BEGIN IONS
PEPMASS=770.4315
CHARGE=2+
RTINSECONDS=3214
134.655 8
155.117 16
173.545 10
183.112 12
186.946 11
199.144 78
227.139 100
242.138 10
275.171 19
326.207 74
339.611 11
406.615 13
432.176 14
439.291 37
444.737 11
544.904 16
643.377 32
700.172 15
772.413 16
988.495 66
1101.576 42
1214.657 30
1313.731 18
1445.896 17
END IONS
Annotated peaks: 199.144: a(2), 227.139: b(2), 275.171: y(3), 326.207: b(3), 439.291: b(4), 643.377: y(7), 772.413: y(8), 988.495: y(10), 1101.576: y(11), 1214.657: y(12), 1313.731: y(13)
Possible identities:
1. (+26.02)-TVVLLTDEPSLAAGK	likely, 80%
2. something unlisted	unlikely, 20%
Neutral mass: 1538.848 Da

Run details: The sample was sourced from Flavobacterium johnsoniae UW101. Digestion of the proteins employed trypsin. MS instrument: Orbitrap Fusion Lumos.